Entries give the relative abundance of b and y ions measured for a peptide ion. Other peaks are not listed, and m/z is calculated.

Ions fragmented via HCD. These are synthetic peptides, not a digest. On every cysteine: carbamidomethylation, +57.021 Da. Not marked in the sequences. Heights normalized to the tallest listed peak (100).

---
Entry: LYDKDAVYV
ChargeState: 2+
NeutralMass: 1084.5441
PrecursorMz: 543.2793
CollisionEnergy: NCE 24
data:
  805.41: 100  # b7
  281.15: 63  # y2
  968.47: 39  # b8
  809.40: 34  # y7
  118.09: 24  # y1
  972.47: 12  # y8
  277.15: 11  # b2
  484.74: 10  # b8²⁺
  706.34: 9  # b6
  486.74: 5  # y8²⁺
  520.28: 3  # b4
  635.30: 3  # b5
  403.21: 3  # b7²⁺
  694.38: 3  # y6
  392.18: 2  # b3
  380.22: 1  # y3

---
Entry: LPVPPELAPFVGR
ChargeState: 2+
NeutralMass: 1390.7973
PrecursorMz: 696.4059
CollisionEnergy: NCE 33
data:
  541.80: 100  # y10²⁺
  211.14: 27  # b2
  1082.60: 24  # y10
  985.55: 23  # y9
  493.28: 17  # y9²⁺
  175.12: 10  # y1
  310.21: 8  # b3
  575.33: 8  # y5
  759.45: 6  # y7
  1181.67: 6  # y11
  646.37: 6  # y6
  888.49: 3  # y8
  407.27: 3  # b4

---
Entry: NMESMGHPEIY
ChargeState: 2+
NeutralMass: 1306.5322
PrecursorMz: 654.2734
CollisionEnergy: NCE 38
data:
  521.26: 100  # y4
  246.09: 88  # b2
  182.08: 87  # y1
  295.17: 51  # y2
  375.13: 41  # b3
  933.41: 33  # y8
  1062.46: 22  # y9
  787.29: 14  # b7
  658.32: 12  # y5
  715.34: 12  # y6
  1013.38: 11  # b9
  846.38: 10  # y7
  462.17: 6  # b4
  424.21: 5  # y3

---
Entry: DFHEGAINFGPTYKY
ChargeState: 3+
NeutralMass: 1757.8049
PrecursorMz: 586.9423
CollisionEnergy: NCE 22
data:
  671.34: 100  # y5
  728.36: 80  # y6
  336.17: 70  # y5²⁺
  884.39: 54  # b8
  657.26: 44  # b6
  770.35: 38  # b7
  587.30: 34  # y10²⁺
  442.70: 33  # b8²⁺
  516.23: 31  # b9²⁺
  438.22: 30  # y7²⁺
  544.74: 30  # b10²⁺
  875.43: 29  # y7
  364.68: 26  # y6²⁺
  182.08: 23  # y1
  495.24: 19  # y8²⁺
  310.18: 13  # y2
  989.47: 12  # y8
  1088.48: 10  # b10
  1031.46: 10  # b9
  473.24: 10  # y3
  574.29: 9  # y4
  385.68: 6  # b7²⁺
  643.79: 3  # b12²⁺
  789.37: 3  # b14²⁺
  400.16: 3  # b3
  725.33: 3  # b13²⁺
  551.78: 3  # y9²⁺
  529.20: 3  # b4
  329.14: 1  # b6²⁺
  593.27: 1  # b11²⁺
  748.86: 1  # y13²⁺
  680.33: 1  # y12²⁺

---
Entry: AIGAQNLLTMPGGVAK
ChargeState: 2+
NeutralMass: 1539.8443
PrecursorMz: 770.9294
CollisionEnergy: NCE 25
data:
  528.31: 100  # y6
  873.49: 96  # y9
  760.40: 81  # y8
  1100.61: 43  # y11
  659.35: 36  # y7
  668.37: 27  # b7
  986.57: 24  # y10
  1228.67: 19  # y12
  242.15: 17  # b3
  1356.73: 15  # y14
  313.19: 13  # b4
  218.15: 13  # y2
  555.29: 12  # b6
  441.25: 11  # b5
  185.13: 11  # b2
  781.46: 11  # b8
  1013.54: 9  # b10
  614.84: 7  # y12²⁺
  678.87: 6  # y14²⁺
  650.36: 6  # y13²⁺
  882.50: 6  # b9
  147.11: 5  # y1
  431.26: 4  # y5
  735.41: 4  # y15²⁺
  1299.71: 2  # y13
  1323.71: 2  # b14
  374.24: 2  # y4
  1394.75: 2  # b15
  317.22: 2  # y3

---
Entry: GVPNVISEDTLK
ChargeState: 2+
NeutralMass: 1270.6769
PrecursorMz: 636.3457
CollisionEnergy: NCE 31
data:
  558.30: 100  # y10²⁺
  805.43: 32  # y7
  692.35: 30  # y6
  904.50: 17  # y8
  1018.54: 12  # y9
  1115.59: 9  # y10
  361.24: 4  # y3
  147.11: 4  # y1
  605.31: 4  # y5
  157.10: 3  # b2
  476.27: 3  # y4
  467.26: 2  # b5
  368.19: 2  # b4
  260.20: 2  # y2
  580.35: 1  # b6
  254.15: 1  # b3
  509.77: 1  # y9²⁺
  403.22: 1  # y7²⁺
  607.83: 1  # y11²⁺

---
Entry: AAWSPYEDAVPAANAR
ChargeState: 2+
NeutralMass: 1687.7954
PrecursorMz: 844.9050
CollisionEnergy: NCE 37
data:
  599.33: 100  # y6
  769.43: 40  # y8
  1273.62: 38  # y12
  884.46: 20  # y9
  1013.50: 18  # y10
  698.39: 15  # y7
  1176.56: 12  # y11
  329.16: 11  # b3
  175.12: 10  # y1
  416.19: 10  # b4
  143.08: 9  # b2
  1360.65: 9  # y13
  431.24: 4  # y4
  360.20: 4  # y3
  246.16: 4  # y2
  502.27: 3  # y5
  637.31: 1  # y12²⁺
  513.25: 1  # b5
  676.31: 1  # b6
  805.35: 1  # b7
  1546.73: 1  # y14
  991.42: 1  # b9

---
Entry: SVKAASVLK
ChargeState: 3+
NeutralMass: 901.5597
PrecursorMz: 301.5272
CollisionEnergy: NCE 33
data:
  147.11: 100  # y1
  260.20: 77  # y2
  386.24: 28  # b4
  187.11: 27  # b2
  588.37: 19  # y6
  457.28: 15  # b5
  446.30: 14  # y4
  359.27: 11  # y3
  517.33: 7  # y5
  544.31: 4  # b6
  315.20: 4  # b3
  716.47: 3  # y7

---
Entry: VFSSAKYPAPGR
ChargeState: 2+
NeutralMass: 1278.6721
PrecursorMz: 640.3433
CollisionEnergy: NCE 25
data:
  497.28: 100  # y5
  660.35: 81  # y6
  517.27: 66  # y10²⁺
  783.40: 49  # b7
  788.44: 39  # y7
  590.81: 38  # y11²⁺
  1033.54: 37  # y10
  247.14: 19  # b2
  859.48: 19  # y8
  329.19: 14  # y3
  492.25: 14  # b5
  473.76: 13  # y9²⁺
  620.34: 13  # b6
  946.51: 11  # y9
  951.49: 9  # b9
  334.18: 8  # b3
  400.23: 5  # y4
  175.12: 5  # y1
  394.72: 4  # y7²⁺
  430.24: 3  # y8²⁺
  421.21: 2  # b4
  232.14: 2  # y2
  880.46: 1  # b8
  1105.57: 1  # b11
  1180.61: 1  # y11